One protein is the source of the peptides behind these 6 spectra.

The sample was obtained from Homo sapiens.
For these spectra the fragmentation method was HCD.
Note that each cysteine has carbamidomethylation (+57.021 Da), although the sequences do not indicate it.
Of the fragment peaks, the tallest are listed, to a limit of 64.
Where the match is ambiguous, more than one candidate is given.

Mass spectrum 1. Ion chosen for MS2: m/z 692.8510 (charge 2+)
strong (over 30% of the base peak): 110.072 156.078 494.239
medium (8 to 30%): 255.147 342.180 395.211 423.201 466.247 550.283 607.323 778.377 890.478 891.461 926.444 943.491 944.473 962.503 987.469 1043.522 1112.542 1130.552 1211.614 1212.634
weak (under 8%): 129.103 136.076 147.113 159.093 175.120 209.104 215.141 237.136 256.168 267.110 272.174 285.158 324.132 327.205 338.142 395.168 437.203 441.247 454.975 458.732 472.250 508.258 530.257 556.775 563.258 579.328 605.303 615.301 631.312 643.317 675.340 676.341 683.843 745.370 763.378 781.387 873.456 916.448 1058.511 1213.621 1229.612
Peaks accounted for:
mz,ion
156.08,y1 +H
255.15,y2 +V
342.18,y3 +S
441.25,y4 +V
778.38,y7 +SSY
891.46,y8 +L
962.50,y9 +A
550.28,y10 2+ +H
643.32,y12 2+ +GE
423.20,b4
494.24,b5 +A
607.32,b6 +L
781.39,b8 +SS
1043.52,b10 +YV
1130.55,b11 +S
1229.61,b12 +V
237.14,y2-H2O
873.46,y8-H2O
676.34,b7-H2O
763.38,b8-H2O
926.44,b9-H2O
1112.54,b11-H2O
556.78,b11-H2O 2+
1211.61,b12-H2O
129.10,a2
466.25,a5
579.33,a6
683.84,parent-H2O 2+
209.10,internal HA
267.11,internal EH
324.13,internal GEH
395.17,internal GEHA
437.20,internal SSYV
110.07,H immonium
136.08,Y immonium
What it could be: {"VGEHALSSYVSVH": "very strong"}

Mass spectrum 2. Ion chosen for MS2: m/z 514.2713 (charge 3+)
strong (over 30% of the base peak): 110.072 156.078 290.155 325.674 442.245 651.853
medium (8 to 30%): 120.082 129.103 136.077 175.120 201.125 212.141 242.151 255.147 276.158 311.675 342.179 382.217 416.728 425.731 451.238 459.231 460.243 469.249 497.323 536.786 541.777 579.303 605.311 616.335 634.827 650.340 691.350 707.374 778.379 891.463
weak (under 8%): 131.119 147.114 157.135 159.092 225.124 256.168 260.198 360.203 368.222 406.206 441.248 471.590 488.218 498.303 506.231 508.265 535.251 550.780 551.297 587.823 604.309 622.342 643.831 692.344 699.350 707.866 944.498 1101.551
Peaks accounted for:
mz,ion
156.08,y1 +H
255.15,y2 +V
342.18,y3 +S
441.25,y4 +V
604.31,y5 +Y
691.35,y6 +S
778.38,y7 +S
891.46,y8 +L
442.25,b4
579.30,b5 +H
290.16,b5 2+
650.34,b6 +A
325.67,b6 2+
382.22,b7 2+ +L
425.73,b8 2+ +S
469.25,b9 2+ +S
550.78,b10 2+ +Y
643.83,b12 2+ +VS
944.50,y9-H2O
120.08,b2-NH3 2+
416.73,b8-H2O 2+
460.24,b9-H2O 2+
541.78,b10-H2O 2+
634.83,b12-H2O 2+
622.34,a6
508.27,parent-H2O 3+
201.13,internal LS
110.07,H immonium
136.08,Y immonium
What it could be: {"RVGEHALSSYVSVH": "very strong"}

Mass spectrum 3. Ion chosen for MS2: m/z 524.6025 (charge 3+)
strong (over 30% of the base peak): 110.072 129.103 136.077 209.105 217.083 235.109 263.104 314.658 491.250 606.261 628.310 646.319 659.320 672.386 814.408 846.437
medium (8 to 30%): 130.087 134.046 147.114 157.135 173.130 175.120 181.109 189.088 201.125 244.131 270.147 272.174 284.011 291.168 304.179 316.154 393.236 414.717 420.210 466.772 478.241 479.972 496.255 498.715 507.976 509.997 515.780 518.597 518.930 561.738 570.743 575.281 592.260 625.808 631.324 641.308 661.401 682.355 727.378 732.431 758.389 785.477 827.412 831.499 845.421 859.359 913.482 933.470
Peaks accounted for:
mz,ion
147.11,y1 +K
291.17,y3 +SG
420.21,y4 +E
491.25,y5 +A
628.31,y6 +H
314.66,y6 2+
727.38,y7 +V
814.41,y8 +S
913.48,y9 +V
625.81,y12 2+ +SSY
682.36,y13 2+ +L
209.11,b2 +HA
496.26,b5 +LSS
659.32,b6 +Y
758.39,b7 +V
845.42,b8 +S
129.10,y1-H2O
130.09,y1-NH3
304.18,b3-H2O
478.24,b5-H2O
827.41,b8-H2O
181.11,a2
631.32,a6
518.60,parent-H2O 3+
518.93,parent-NH3 3+
173.13,internal LS-CO
189.09,internal ES-CO
201.13,internal LS
217.08,internal ES
110.07,H immonium
136.08,Y immonium
What it could be: {"HALSSYVSVHAESGK": "very strong"}

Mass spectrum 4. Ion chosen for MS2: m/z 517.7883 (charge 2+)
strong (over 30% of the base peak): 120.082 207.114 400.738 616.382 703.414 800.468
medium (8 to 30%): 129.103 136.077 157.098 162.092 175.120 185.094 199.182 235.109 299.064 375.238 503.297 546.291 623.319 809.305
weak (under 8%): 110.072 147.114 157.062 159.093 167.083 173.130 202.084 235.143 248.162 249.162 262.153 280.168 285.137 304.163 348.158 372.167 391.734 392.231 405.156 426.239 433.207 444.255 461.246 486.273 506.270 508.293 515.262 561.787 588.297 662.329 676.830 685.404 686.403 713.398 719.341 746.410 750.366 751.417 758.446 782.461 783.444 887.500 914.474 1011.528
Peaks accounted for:
mz,ion
175.12,y1 +R
262.15,y2 +S
375.24,y3 +L
503.30,y4 +Q
616.38,y5 +L
703.41,y6 +S
800.47,y7 +P
400.74,y7 2+
887.50,y8 +S
444.26,y8 2+
235.11,b2 +FS
486.27,y4-NH3
685.40,y6-H2O
782.46,y7-H2O
783.44,y7-NH3
391.73,y7-H2O 2+
207.11,a2
157.10,internal SP-CO
167.08,internal SP-H2O
185.09,internal SP
426.24,internal PSLQ
120.08,F immonium
What it could be: {"FSPSLQLSR": "very strong"}

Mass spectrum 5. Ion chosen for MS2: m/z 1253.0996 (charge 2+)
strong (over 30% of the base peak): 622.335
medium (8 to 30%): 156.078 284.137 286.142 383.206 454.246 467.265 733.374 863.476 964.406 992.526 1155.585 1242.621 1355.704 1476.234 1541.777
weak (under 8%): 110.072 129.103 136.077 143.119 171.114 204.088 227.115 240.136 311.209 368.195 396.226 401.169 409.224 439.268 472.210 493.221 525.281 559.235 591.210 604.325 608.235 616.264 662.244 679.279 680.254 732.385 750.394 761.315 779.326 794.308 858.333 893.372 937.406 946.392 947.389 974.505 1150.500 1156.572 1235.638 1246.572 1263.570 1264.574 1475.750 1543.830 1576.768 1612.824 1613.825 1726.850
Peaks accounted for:
mz,ion
156.08,y1 +H
227.12,y2 +A
284.14,y3 +G
383.21,y4 +V
454.25,y5 +A
525.28,y6 +A
622.34,y7 +P
750.39,y8 +Q
863.48,y9 +L
992.53,y10 +E
1155.59,y11 +Y
1242.62,y12 +S
1355.70,y13 +L
1541.78,y14 +W
1612.82,y15 +A
171.11,b2 +AV
286.14,b3 +D
472.21,b5 +AD
559.24,b6 +S
616.26,b7 +G
779.33,b8 +Y
893.37,b9 +N
964.41,b10 +A
1263.57,b12 +WL
733.37,y8-NH3
974.51,y10-H2O
761.32,b8-H2O
946.39,b10-H2O
947.39,b10-NH3
143.12,a2
240.14,internal PAA
368.20,internal QPAA
396.23,internal PAAVG
401.17,internal VDAD
467.27,internal PAAVGA
110.07,H immonium
136.08,Y immonium
What it could be: {"AVDADSGYNAWLSYELQPAAVGAH": "very strong"}

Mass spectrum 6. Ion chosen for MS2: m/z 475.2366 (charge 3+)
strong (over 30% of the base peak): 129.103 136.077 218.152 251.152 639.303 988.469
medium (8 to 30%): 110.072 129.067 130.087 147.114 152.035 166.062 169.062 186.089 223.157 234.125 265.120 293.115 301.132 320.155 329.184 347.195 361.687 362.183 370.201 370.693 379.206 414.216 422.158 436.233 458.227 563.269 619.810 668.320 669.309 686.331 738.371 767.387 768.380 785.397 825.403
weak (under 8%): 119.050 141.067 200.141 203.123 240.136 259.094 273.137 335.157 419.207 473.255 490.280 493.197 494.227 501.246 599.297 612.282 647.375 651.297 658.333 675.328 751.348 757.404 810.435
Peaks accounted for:
mz,ion
147.11,y1 +K
218.15,y2 +A
347.20,y3 +E
639.30,y5 +YE
320.16,y5 2+
738.37,y6 +V
825.40,y7 +S
988.47,y8 +Y
563.27,y9 2+ +H
619.81,y10 2+ +L
186.09,b2 +GQ
436.23,b4 +LH
599.30,b5 +Y
686.33,b6 +S
785.40,b7 +V
129.10,y1-H2O
130.09,y1-NH3
200.14,y2-H2O
329.18,y3-H2O
458.23,y4-H2O
675.33,y11-NH3 2+
169.06,b2-NH3
419.21,b4-NH3
668.32,b6-H2O
669.31,b6-NH3
335.16,b6-NH3 2+
767.39,b7-H2O
768.38,b7-NH3
658.33,a6
757.40,a7
223.16,internal LH-CO
251.15,internal LH
259.09,internal EE
265.12,internal YE-CO
273.14,internal HY-CO
293.12,internal YE
301.13,internal HY
414.22,internal LHY
422.16,internal YEE
493.20,internal YEEA
501.25,internal LHYS
110.07,H immonium
136.08,Y immonium
What it could be: {"GQLHYSVYEEAK": "very strong"}

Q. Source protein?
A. Protocadherin alpha-12 (PCDHA12, Q9UN75).

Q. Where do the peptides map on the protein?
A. GQLHYSVYEEAK (29-40), RVGEHALSSYVSVH (498-511), VGEHALSSYVSVH (499-511), HALSSYVSVHAESGK (502-516), AVDADSGYNAWLSYELQPAAVGAH (596-619), FSPSLQLSR (772-780).

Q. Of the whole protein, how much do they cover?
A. The protein has 941 residues and they cover 64 of them (7%).